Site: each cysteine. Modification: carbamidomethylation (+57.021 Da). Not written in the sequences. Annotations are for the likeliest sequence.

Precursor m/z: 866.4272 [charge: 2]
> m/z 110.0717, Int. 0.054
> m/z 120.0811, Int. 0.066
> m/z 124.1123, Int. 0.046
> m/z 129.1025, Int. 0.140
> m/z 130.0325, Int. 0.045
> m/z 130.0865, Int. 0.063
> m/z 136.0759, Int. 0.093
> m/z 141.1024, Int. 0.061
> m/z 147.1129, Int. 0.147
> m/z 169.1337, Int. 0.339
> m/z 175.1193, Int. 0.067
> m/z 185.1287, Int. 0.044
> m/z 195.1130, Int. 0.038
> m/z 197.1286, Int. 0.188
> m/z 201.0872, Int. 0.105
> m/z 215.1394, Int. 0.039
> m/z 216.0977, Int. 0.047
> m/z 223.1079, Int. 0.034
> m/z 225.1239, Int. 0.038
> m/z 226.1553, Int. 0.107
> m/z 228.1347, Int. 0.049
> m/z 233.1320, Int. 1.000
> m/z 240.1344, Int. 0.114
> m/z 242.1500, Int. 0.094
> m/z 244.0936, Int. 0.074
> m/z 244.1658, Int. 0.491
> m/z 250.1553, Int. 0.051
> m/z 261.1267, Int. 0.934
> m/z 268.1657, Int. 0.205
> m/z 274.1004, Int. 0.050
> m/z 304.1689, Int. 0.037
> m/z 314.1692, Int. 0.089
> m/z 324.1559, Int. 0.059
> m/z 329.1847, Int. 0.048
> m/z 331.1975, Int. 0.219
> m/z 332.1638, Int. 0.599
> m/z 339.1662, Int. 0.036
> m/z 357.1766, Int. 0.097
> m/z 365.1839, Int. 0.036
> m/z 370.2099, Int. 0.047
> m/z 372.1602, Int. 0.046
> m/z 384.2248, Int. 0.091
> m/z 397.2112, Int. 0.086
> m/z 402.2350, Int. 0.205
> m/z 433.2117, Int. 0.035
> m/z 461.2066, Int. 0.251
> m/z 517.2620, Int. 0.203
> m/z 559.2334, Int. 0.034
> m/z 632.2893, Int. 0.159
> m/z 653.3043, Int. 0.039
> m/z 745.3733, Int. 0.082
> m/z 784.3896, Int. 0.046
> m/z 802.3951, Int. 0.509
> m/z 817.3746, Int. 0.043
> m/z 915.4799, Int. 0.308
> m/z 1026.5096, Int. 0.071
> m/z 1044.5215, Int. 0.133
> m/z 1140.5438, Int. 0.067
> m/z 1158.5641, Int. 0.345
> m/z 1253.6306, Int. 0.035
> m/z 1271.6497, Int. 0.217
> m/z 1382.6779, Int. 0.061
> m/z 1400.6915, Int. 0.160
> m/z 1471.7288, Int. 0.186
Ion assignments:
* 147.1129 = y1 +K
* 244.1658 = y2 +P
* 331.1975 = y3 +S
* 402.2350 = y4 +A
* 517.2620 = y5 +D
* 632.2893 = y6 +D
* 745.3733 = y7 +L
* 802.3951 = y8 +G
* 915.4799 = y9 +L
* 1044.5215 = y10 +E
* 1158.5641 = y11 +N
* 1271.6497 = y12 +L
* 1400.6915 = y13 +E
* 1471.7288 = y14 +A
* 261.1267 = b2 +M[Oxidation]L
* 332.1638 = b3 +A
* 461.2066 = b4 +E
* 817.3746 = b7 +LNE
* 129.1025 = y1-H2O
* 130.0865 = y1-NH3
* 226.1553 = y2-H2O
* 314.1692 = y3-NH3
* 384.2248 = y4-H2O
* 784.3896 = y8-H2O
* 1026.5096 = y10-H2O
* 1140.5438 = y11-H2O
* 1253.6306 = y12-H2O
* 1382.6779 = y13-H2O
* 197.1286 = b2-CH4SO
* 268.1657 = b3-CH4SO
* 397.2112 = b4-CH4SO
* 233.1320 = a2
* 304.1689 = a3
* 433.2117 = a4
* 185.1287 = int(LA)
* 201.0872 = int(AE)
* 216.0977 = int(NE-CO)
* 228.1347 = int(LN)
* 244.0936 = int(NE)
* 339.1662 = int(ELN-H2O)
* 357.1766 = int(ELN)
Assignment: M[Oxidation]LAELNELGLDDASPK
Estimated probability: 0.99
Could also be: none close
Molecular formula: C73H122N18O28S; Theoretical neutral mass: 1730.8397 Da; Error: +0.1 ppm; Matched intensity: 84%; Bonds covered: 14 of 15; Observed mass: 1730.840 Da

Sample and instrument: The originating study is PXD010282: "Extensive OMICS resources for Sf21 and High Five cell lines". Species listed for the study: Spodoptera frugiperda and Trichoplusia ni. The sample: strain: Sf21; material: cells; extract: tryptic peptides, high pH reversed-phase prefractionated; method: MaxQuant Andromeda peak list, HCD FTMS. Proteins were cut into peptides with trypsin. Fragment peaks have been charge-reduced to 1+ wherever their charge could be determined.